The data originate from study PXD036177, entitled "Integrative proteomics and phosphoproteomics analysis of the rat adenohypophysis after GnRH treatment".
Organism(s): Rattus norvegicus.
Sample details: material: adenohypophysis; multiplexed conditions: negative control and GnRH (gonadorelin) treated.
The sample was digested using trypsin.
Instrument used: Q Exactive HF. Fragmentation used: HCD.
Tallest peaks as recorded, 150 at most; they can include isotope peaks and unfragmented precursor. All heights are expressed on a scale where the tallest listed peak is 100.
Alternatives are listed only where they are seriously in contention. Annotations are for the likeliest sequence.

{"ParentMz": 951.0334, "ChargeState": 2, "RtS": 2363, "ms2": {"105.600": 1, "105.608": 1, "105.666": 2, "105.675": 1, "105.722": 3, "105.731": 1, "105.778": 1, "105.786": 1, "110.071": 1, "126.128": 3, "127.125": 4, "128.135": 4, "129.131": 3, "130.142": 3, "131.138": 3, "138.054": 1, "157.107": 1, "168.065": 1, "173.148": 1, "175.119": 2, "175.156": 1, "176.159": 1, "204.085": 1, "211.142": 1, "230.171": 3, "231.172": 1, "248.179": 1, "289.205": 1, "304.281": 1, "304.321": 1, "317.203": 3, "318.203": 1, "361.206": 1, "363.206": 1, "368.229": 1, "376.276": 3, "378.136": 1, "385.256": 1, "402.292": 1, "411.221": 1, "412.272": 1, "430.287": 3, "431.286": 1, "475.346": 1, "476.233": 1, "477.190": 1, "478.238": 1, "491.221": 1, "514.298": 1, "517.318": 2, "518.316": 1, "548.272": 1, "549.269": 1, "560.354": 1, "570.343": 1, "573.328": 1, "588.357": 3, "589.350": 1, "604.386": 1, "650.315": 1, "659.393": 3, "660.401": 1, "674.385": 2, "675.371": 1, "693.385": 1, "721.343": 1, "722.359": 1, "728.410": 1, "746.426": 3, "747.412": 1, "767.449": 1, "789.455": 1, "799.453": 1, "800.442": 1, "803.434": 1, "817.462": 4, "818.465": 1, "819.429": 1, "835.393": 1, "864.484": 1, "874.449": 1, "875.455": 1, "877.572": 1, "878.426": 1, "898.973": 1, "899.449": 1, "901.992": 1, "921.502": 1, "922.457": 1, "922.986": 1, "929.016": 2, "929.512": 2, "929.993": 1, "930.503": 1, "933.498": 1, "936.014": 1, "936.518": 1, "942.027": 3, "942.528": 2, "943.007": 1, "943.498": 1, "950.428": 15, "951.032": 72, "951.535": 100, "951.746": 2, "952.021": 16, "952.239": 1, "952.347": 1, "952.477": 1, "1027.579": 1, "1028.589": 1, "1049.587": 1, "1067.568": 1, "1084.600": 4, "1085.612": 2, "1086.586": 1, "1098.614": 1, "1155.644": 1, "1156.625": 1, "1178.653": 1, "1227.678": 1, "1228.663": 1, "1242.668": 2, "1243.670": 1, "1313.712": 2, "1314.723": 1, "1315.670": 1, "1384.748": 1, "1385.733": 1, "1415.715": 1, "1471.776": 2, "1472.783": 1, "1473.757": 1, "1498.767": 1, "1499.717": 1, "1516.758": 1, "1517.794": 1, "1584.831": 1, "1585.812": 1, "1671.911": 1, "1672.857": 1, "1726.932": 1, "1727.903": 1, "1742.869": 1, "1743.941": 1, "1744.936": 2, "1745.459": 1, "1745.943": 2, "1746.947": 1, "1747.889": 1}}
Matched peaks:
ion	m/z
reporter	126.128
reporter	127.125
reporter	128.135
reporter	129.131
reporter	130.142
reporter	131.138
y1-H2O	157.107
y1	175.119
internal PL	211.142
whole tag	230.171
whole tag M+1	231.172
a1	289.205
b1	317.203
b1 M+1	318.203
y3-NH3	368.229
y3	385.256
a2	402.292
internal PLAE	411.221
b2-H2O	412.272
b2	430.287
b2 M+1	431.286
b3	517.318
b3 M+1	518.316
b4-H2O	570.343
y5	573.328
b4	588.357
b5	659.393
b5 M+1	660.401
y6	674.385
b6-H2O	728.410
b6	746.426
b7-H2O	799.453
y7	803.434
b7	817.462
b7 M+1	818.465
precursor-H2O²⁺	942.027
precursor-H2O²⁺ M+1	942.528
precursor²⁺	951.032
precursor²⁺ M+1	951.535
y10-NH3	1067.568
y10	1084.600
y10 M+1	1085.612
y11	1155.644
b11	1227.678
y12	1242.668
y12 M+1	1243.670
y13	1313.712
y13 M+1	1314.723
y14	1384.748
y15	1471.776
y15 M+1	1472.783
b16	1726.932
Rank 1: [+229.1629]-SLSAASAPLAETSTPLR - 99%
Mods: a TMT 6/10/11-plex tag on the N-terminus
Precursor mass error: +2.8 ppm
Intensity explained: 74%
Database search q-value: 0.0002
Protein: ProSAAS (Pcsk1n, Q9QXU9)
Protein's organism: Rattus norvegicus
Measured neutral mass: 1900.052 Da